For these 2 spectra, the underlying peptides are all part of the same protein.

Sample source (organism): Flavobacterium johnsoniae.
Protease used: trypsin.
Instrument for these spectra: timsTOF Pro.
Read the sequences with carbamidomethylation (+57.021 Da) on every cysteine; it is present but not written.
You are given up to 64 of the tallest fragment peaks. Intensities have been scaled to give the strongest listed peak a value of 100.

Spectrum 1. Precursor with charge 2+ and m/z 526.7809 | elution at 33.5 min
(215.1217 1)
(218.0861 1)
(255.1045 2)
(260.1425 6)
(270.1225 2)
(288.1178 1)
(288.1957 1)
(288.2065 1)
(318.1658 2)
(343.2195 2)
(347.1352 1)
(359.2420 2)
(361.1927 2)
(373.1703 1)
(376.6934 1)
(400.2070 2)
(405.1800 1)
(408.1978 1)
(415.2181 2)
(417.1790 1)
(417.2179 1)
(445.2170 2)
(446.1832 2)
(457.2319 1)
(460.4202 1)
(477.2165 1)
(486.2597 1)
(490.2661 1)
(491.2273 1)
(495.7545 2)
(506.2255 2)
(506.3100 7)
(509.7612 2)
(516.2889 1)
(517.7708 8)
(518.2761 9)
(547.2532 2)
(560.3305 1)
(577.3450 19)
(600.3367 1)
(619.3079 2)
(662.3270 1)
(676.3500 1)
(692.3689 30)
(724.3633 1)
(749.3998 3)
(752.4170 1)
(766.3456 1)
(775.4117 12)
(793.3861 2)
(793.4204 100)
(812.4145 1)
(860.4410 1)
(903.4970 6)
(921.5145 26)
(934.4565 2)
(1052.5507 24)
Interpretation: MKTDAFALR (prob. 0.99)
What each peak is: 288.2065 = y2 +LR, 359.2420 = y3 +A, 506.3100 = y4 +F, 577.3450 = y5 +A, 692.3689 = y6 +D, 793.4204 = y7 +T, 921.5145 = y8 +K, 260.1425 = b2 +MK, 361.1927 = b3 +T, 547.2532 = b5 +DA, 775.4117 = y7-H2O, 903.4970 = y8-H2O, 860.4410 = b8-H2O, 517.7708 = parent-H2O²⁺, 518.2761 = parent-NH3²⁺, 1052.5507 = parent, 288.1178 = internal-TDA, 405.1800 = internal-DAFA

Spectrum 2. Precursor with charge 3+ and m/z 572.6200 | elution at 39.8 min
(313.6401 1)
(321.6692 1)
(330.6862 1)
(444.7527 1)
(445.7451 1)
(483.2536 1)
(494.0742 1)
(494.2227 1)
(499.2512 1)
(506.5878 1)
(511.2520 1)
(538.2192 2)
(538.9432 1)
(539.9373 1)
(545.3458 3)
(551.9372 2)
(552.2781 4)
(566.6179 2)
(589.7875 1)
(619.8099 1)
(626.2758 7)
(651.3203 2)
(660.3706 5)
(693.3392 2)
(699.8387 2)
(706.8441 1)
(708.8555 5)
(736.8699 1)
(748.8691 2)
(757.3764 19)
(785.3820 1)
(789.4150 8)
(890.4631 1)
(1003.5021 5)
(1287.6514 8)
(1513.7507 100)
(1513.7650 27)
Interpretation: TTPEGNIDVEDLREK (prob. 0.99)
What each peak is: 545.3458 = y4, 660.3706 = y5 +D, 330.6862 = y5²⁺, 789.4150 = y6 +E, 1003.5021 = y8 +DV, 1287.6514 = y11 +GNI, 708.8555 = y12²⁺ +E, 1513.7507 = y13 +P, 757.3764 = y13²⁺, 785.3820 = b14²⁺, 699.8387 = y12-H2O²⁺, 748.8691 = y13-NH3²⁺, 566.6179 = parent-H2O³⁺, 511.2520 = internal-PEGNI, 626.2758 = internal-PEGNID

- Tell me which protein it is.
  Glycine dehydrogenase (decarboxylating) (gcvP, A5FMT0).

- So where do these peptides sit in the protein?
  MKTDAFALR (1-9), TTPEGNIDVEDLREK (616-630).

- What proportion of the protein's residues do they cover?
  Out of 949 residues, 24; that is 3%.